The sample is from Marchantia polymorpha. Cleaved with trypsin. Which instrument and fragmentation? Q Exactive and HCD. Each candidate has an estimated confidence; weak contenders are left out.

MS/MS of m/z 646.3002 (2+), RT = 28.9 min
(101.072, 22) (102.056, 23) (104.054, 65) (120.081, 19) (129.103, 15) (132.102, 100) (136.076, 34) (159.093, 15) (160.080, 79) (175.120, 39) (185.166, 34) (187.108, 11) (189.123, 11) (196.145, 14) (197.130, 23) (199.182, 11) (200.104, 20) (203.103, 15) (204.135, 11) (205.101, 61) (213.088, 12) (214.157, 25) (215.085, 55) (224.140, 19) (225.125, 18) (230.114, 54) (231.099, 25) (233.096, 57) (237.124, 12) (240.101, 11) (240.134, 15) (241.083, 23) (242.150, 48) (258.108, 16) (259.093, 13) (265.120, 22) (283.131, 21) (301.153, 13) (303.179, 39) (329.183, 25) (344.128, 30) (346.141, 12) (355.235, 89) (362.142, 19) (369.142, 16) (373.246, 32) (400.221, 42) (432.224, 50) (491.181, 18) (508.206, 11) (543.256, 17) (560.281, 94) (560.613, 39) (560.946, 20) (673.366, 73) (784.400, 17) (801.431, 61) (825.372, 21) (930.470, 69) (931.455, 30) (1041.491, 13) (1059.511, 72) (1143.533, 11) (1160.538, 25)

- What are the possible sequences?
  1. MTEEQIQEQR (0.99)

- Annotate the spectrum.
  175.120 [y1] | 303.179 [y2] | 432.224 [y3] | 560.281 [y4] | 673.366 [y5] | 801.431 [y6] | 930.470 [y7] | 1059.511 [y8] | 233.096 [b2] | 362.142 [b3] | 491.181 [b4] | 543.256 [y4-NH3] | 784.400 [y6-NH3] | 1041.491 [y8-H2O] | 1143.533 [y9-NH3] | 215.085 [b2-H2O] | 344.128 [b3-H2O] | 205.101 [a2] | 203.103 [int TE-CO] | 213.088 [int TE-H2O] | 214.157 [int QI-CO] | 230.114 [int EQ-CO] | 231.099 [int TE] | 240.101 [int EQ-H2O] | 241.083 [int EE-H2O] | 242.150 [int QI] | 258.108 [int EQ] | 259.093 [int EE] | 101.072 [imm(Q)] | 102.056 [imm(E)] | 104.054 [imm(M)]